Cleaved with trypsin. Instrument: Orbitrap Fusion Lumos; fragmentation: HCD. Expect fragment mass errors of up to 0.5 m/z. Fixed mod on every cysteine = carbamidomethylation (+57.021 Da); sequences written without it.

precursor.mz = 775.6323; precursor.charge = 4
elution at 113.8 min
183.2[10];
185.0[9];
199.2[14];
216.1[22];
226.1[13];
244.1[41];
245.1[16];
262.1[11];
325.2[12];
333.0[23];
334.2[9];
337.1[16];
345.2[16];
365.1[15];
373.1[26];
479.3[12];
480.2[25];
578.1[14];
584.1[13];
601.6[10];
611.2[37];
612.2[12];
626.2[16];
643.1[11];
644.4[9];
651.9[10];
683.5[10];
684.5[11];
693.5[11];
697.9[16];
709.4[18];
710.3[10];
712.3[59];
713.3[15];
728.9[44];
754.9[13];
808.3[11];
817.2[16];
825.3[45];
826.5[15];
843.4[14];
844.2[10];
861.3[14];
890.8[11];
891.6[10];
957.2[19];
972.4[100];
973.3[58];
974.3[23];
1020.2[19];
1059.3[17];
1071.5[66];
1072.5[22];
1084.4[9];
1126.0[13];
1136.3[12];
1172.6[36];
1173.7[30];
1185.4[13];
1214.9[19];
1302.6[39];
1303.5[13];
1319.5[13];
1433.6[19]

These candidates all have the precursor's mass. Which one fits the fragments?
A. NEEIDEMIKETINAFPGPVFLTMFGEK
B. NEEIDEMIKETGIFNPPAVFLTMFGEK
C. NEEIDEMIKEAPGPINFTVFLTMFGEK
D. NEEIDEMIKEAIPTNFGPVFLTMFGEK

Candidate C. The b and y ion matches total 14 for A, 14 for B, 21 for C and 17 for D.

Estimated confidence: 99%
Peak assignments:
a2 216.1
b2-H2O 226.1
b2 244.1
y3 333.0
b3 373.1
y4 480.2
b5-NH3 584.1
y5 611.2
y5 iso1 612.2
b11++ 651.9
y6 712.3
y6 iso1 713.3
b13++ 728.9
y7-NH3 808.3
y7 825.3
y7 iso1 826.5
b7 861.3
y8 972.4
y8 iso1 973.3
y9 1071.5
y9 iso1 1072.5
b9-H2O 1084.4
y10 1172.6
y10 iso1 1173.7
b11 1302.6
b11 iso1 1303.5
y11 1319.5
y12 1433.6